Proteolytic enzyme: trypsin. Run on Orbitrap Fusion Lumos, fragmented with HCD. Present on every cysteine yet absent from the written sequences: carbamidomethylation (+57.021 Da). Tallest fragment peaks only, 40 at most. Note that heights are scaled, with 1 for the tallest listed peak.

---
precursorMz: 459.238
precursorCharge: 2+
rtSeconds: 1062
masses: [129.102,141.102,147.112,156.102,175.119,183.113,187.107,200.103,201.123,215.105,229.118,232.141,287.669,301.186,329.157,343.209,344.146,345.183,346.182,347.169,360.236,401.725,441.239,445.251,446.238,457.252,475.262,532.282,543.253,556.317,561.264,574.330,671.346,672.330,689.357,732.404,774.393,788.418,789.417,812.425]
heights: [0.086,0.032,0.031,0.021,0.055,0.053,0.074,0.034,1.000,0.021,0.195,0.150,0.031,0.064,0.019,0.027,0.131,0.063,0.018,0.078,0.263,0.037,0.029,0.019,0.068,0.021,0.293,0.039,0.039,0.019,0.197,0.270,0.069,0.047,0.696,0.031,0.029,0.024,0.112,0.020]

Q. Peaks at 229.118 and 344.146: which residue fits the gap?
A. Between the peaks lies a gap of 115.028, matching aspartate (D), for which the residue mass is 115.027.

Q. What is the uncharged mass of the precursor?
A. Mass (neutral) 916.461 Da, computed as (m/z − 1.00728) × 2.

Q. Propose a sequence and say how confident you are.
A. DLDVDGRK, 99%

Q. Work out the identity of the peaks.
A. 129.102 y(1)-H2O+, 147.112 y(1)+, 187.107 internal-DV-CO, 201.123 a(2)+, 215.105 internal-DV, 229.118 b(2)+, 287.669 y(5)++, 329.157 internal-DGR, 343.209 y(3)-NH3+, 344.146 b(3)+, 345.183 y(6)++, 360.236 y(3)+, 401.725 y(7)++, 457.252 y(4)-H2O+, 475.262 y(4)+, 556.317 y(5)-H2O+, 574.330 y(5)+, 671.346 y(6)-H2O+, 672.330 y(6)-NH3+, 689.357 y(6)+

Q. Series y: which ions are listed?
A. y1, y3, y4, y5, y6 and y7.

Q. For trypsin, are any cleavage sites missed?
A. The sequence shows 1: after R7.